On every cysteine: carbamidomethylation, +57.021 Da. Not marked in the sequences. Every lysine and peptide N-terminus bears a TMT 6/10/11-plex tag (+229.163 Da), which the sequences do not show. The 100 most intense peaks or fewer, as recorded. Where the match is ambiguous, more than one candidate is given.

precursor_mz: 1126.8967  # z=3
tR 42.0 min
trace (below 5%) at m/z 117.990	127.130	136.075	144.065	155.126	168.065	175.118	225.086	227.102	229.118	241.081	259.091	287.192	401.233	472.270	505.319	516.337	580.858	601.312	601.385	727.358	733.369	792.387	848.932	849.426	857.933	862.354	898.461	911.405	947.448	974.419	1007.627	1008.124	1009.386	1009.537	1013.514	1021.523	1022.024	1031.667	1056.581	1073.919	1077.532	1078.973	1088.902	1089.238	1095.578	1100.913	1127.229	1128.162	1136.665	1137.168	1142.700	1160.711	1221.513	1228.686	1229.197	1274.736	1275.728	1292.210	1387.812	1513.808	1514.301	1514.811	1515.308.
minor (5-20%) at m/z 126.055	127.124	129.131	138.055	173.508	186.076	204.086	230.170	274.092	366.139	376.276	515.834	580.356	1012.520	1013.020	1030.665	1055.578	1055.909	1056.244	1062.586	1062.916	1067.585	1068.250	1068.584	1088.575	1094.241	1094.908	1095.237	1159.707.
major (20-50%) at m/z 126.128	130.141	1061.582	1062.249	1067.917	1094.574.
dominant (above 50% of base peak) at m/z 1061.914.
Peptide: GNAEGS[Phospho]S[Phospho]DEEGKLVIDEPAKEK (99%)
Elemental formula: C127[13C]16H238N30[15N]4O54P2
Bond coverage: 12 of 21
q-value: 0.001
Source protein: Hepatoma-derived growth factor (HDGF, P51858)
Residues: 127-148
Observed mass: 3377.668 Da
Residues whose order the peaks leave open: G5-D8, G11-V14, P18-K20
Ion assignments: 126.128 is tag reporter | 127.124 is tag reporter | 127.130 is tag reporter | 129.131 is tag reporter | 130.141 is tag reporter | 230.170 is whole tag | 287.192 is b1 | 376.276 is y1 | 401.233 is b2 | 472.270 is b3 | 505.319 is y2 | 515.834 is y5²⁺ | 516.337 is y5²⁺ M+1 | 580.356 is y6²⁺ | 580.858 is y6²⁺ M+1 | 601.312 is b4 | 727.358 is b6-H3PO4 | 947.448 is b14-H3PO4²⁺ | 1007.627 is y12²⁺ | 1008.124 is y12²⁺ M+1 | 1009.386 is b8-H3PO4 | 1030.665 is y5 | 1031.667 is y5 M+1 | 1094.241 is precursor-H3PO4³⁺ | 1094.574 is precursor-H3PO4³⁺ M+1 | 1094.908 is precursor-H3PO4³⁺ M+2 | 1095.237 is precursor-H3PO4³⁺ M+3 | 1136.665 is y14²⁺ | 1137.168 is y14²⁺ M+1 | 1159.707 is y6 | 1160.711 is y6 M+1 | 1228.686 is y16-H3PO4²⁺ | 1229.197 is y16-H3PO4²⁺ M+1 | 1274.736 is y7 | 1387.812 is y8

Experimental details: organism=Homo sapiens. Experimental condition: material: pituitary tumour tissue; clinical group: non-functioning pituitary tumour; extract: TiO2 phosphopeptide enrichment; tmt channels: non-invasive/non-recurrent (126), invasive (127, 129), recurrent (130); fraction: bRPLC fraction 11. Protease used: trypsin. Note that the data were acquired on LTQ Orbitrap with HCD fragmentation.